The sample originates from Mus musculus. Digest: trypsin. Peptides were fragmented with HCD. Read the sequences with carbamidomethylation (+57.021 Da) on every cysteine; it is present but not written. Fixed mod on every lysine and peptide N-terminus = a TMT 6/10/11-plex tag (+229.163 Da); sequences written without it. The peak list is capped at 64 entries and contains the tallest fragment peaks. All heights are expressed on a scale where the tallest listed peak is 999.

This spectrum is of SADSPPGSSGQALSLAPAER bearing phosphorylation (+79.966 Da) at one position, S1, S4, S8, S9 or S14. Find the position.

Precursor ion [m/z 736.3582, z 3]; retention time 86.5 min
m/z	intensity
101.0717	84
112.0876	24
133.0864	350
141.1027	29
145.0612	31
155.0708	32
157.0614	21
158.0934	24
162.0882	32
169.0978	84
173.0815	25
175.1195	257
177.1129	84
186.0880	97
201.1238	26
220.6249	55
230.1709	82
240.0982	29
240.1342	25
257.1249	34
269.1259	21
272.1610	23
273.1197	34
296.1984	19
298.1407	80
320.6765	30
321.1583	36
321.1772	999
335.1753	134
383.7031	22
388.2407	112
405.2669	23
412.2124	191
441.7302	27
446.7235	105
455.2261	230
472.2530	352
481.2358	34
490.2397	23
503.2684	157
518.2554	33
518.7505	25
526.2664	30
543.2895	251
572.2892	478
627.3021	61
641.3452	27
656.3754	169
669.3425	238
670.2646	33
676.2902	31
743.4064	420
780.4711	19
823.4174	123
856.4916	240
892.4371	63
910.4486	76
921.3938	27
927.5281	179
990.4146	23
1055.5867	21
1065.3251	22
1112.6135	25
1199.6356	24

b2 at 388.2407 and b3 at 503.2684: consistent with S4, not with S1. Take b4 at 670.2646 and b7 at 921.3938: this evidence fits S4 and not S8. A modification at S4 accounts for b4 at 670.2646, b7 at 921.3938 and y12 at 1199.6356, whereas one at S9 does not. The site is S4: SADS(ph)PPGSSGQALSLAPAER.

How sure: 99%
Peak labels: Imm-Q (101.0717); Imm-R-NH3 (112.0876); internal-AP-CO (141.1027); internal-GS (145.0612); y1-NH3 (158.0934); internal-AP (169.0978); y1 (175.1195); internal-GQ (186.0880); internal-LS (201.1238); tag ion (230.1709); internal-APA (240.1342); internal-GQA (257.1249); internal-ALS (272.1610); internal-SGQ (273.1197); internal-PAE (298.1407); b2 (388.2407); y4-NH3 (455.2261); y4 (472.2530); b3 (503.2684); y5-NH3 (526.2664); y5 (543.2895); b4-H3PO4 (572.2892); y6 (656.3754); b5-H3PO4 (669.3425); b4 (670.2646); y7 (743.4064); b7-H3PO4 (823.4174); y8 (856.4916); b8-H3PO4 (910.4486); b7 (921.3938); y9 (927.5281); b8-H2O (990.4146); y10 (1055.5867); y11 (1112.6135); y12 (1199.6356)